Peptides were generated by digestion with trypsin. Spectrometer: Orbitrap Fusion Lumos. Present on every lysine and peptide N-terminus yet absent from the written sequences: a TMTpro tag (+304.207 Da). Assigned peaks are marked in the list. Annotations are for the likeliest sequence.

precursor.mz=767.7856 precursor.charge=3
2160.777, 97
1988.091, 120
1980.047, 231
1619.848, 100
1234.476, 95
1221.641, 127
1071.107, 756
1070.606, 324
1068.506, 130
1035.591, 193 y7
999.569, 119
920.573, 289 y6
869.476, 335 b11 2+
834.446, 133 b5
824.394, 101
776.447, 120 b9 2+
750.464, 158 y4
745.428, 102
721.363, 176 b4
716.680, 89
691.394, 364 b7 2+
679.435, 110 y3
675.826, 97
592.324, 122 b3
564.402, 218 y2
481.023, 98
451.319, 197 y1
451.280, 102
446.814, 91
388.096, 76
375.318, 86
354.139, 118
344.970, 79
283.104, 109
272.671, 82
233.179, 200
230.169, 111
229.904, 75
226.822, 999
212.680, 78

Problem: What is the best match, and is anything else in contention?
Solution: SAEEIKDGIADLK (very high, 99%)

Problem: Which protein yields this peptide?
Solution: Adenine deaminase (ade, Q6MJY0), residues 524 to 536.

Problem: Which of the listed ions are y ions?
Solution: y1, y2, y3, y4, y6 and y7.

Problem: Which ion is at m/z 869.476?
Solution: Ion b11 2+ is the peak at m/z 869.476: the first 11 residues (SAEEIKDGIAD), charge 2+.

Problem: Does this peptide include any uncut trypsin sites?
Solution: Uncut after K6; total 1.